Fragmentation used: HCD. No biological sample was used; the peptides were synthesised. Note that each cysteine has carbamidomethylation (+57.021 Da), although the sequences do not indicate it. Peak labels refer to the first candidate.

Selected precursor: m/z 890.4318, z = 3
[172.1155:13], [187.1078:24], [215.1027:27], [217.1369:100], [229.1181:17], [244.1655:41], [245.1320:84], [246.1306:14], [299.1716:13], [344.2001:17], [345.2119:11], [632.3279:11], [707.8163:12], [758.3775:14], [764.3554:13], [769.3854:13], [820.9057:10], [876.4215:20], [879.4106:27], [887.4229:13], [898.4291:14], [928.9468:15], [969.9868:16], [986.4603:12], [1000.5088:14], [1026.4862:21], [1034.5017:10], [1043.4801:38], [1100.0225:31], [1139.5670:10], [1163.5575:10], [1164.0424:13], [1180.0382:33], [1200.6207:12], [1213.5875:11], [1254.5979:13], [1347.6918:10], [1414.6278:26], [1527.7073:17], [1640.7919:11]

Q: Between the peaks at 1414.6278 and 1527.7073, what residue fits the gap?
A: A gap of 113.0795 fits leucine or isoleucine (L/I), residue mass 113.0841.

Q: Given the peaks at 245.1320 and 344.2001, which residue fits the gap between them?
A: The residue mass of valine (V) is 99.0684, which matches the gap of 99.0681.

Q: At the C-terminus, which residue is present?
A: K, that is, lysine.

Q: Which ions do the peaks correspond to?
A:
y2 244.1655
y3 345.2119
y6 632.3279
y7 769.3854
y8 898.4291
y9 1026.4862
y10 1139.5670
y11 1254.5979
y12 1414.6278
y12^2+ 707.8163
y13 1527.7073
y13^2+ 764.3554
y14 1640.7919
y14^2+ 820.9057
y17^2+ 969.9868
y18^2+ 1034.5017
y20^2+ 1163.5575
b2 245.1320
b3 344.2001
y15-17^2+ 876.4215
a2 217.1369
internal VE 229.1181
internal GLQ 299.1716

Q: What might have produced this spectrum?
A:
1. MLVEEEGLQLLCDIQEHSEATPK	99%
Likely also present: DVVCLNDVSCYFSLLEGGRPEDK (3+), giving b2 215.1027, y7 758.3775, y8 887.4229, y9 1000.5088, y11 1200.6207, y12 1347.6918